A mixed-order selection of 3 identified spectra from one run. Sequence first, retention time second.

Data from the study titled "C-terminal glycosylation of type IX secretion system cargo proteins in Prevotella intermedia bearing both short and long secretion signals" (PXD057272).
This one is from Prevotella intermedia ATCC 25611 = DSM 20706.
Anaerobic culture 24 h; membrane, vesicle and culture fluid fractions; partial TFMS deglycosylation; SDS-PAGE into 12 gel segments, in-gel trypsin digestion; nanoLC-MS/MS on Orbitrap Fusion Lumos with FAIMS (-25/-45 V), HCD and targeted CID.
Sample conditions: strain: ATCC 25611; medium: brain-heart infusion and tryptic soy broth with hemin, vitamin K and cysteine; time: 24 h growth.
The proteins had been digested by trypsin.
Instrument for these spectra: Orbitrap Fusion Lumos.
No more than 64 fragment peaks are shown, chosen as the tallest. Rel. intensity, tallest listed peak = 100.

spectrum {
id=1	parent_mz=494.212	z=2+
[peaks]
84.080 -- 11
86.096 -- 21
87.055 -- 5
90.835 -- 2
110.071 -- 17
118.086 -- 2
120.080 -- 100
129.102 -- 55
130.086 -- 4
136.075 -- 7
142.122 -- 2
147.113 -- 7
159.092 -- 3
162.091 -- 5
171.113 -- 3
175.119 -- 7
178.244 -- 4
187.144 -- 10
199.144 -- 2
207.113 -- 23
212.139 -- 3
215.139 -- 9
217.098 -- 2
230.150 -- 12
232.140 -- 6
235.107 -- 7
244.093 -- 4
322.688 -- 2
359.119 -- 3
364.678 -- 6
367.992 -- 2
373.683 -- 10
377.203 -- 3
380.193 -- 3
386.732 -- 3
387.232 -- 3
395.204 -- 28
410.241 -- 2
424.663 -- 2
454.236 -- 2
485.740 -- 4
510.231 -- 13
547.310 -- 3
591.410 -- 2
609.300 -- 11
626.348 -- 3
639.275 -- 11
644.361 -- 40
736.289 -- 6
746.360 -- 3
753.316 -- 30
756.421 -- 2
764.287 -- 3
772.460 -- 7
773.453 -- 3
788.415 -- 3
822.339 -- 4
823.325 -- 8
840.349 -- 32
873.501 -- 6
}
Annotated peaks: y1+ = 175.119, y2+ = 232.140, y3+ = 395.204, y4+ = 510.231, y5+ = 639.275, y6+ = 753.316, y7+ = 840.349, b2+ = 235.107, y6-NH3+ = 736.289, y7-H2O+ = 822.339, y7-NH3+ = 823.325, b2-H2O+ = 217.098, a2+ = 207.113, int NE = 244.093, int NED = 359.119, immonium N = 87.055, immonium F = 120.080, immonium Y = 136.075
Assignment: FSNEDYGR
Conf.: firm
Retention time: 22.1 min

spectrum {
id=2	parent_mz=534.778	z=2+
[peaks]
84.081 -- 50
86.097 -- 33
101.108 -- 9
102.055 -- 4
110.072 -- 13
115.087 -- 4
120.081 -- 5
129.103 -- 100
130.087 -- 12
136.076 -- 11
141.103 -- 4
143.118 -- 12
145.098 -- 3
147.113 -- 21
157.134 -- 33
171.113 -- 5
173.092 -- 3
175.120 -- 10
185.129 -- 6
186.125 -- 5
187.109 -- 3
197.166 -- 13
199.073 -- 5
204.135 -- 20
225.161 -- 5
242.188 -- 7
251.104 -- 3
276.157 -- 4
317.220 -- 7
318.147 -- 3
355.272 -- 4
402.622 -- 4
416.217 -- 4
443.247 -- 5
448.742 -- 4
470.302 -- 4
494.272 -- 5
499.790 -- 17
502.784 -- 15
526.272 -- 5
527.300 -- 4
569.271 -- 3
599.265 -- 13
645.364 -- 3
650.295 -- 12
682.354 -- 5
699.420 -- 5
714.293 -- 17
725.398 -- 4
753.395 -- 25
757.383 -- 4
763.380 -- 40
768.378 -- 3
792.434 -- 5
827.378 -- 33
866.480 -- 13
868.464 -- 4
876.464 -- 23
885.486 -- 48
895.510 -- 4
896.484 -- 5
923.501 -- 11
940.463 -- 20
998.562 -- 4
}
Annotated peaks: y1+ = 175.120, y4+ = 599.265, y5+ = 714.293, y6+ = 827.378, y7+ = 940.463, b2+ = 242.188, b3+ = 355.272, b4+ = 470.302, y5-CH4SO+ = 650.295, y6-CH4SO+ = 763.380, y7-CH4SO+ = 876.464, b2-NH3+ = 225.161, a1+ = 101.108, precursor-CH4SO++ = 502.784, precursor-NH3++ = 526.272, immonium K-NH3 = 84.081, immonium L/I = 86.097, immonium Y = 136.076
Assignment: KLIDNM(ox)YR
Conf.: firm
Retention time: 22.8 min

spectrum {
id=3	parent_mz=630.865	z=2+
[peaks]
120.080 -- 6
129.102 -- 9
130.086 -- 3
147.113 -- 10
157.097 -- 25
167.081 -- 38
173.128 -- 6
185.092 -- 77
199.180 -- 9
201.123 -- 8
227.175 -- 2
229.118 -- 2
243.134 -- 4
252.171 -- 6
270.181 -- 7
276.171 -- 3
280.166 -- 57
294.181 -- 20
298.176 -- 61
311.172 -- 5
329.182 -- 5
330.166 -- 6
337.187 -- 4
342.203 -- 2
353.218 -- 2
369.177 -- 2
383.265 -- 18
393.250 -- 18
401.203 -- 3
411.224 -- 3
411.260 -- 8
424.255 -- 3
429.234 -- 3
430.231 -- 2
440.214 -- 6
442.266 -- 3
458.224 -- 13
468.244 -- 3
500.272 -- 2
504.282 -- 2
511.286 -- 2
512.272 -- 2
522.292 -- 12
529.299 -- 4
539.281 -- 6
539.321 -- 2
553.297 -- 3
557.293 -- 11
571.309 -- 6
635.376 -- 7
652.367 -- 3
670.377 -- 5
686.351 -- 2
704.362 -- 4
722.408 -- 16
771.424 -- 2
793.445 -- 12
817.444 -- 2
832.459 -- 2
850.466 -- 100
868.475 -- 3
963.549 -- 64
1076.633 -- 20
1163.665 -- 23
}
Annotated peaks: y1+ = 147.113, y2+ = 294.181, y3+ = 393.250, y4+ = 522.292, y5+ = 635.376, y6+ = 722.408, y7+ = 793.445, y8+ = 850.466, y9+ = 963.549, y10+ = 1076.633, y11+ = 1163.665, b2+ = 185.092, b3+ = 298.176, b4+ = 411.260, b6+ = 539.321, b9+ = 868.475, y1-H2O+ = 129.102, y1-NH3+ = 130.086, y2-H2O+ = 276.171, y4-H2O+ = 504.282, y8-H2O+ = 832.459, b2-H2O+ = 167.081, b3-H2O+ = 280.166, a2+ = 157.097, a3+ = 270.181, a4+ = 383.265, int SI-CO = 173.128, int II-CO = 199.180, int SI = 201.123, int II = 227.175, int EV = 229.118, int LE = 243.134, int IGAS = 329.182, int SLE = 330.166, int LEV = 342.203, int ASLE = 401.203, int SLEV = 429.234, immonium F = 120.080
Assignment: PSIIGASLEVFK
Conf.: firm
Retention time: 55.1 min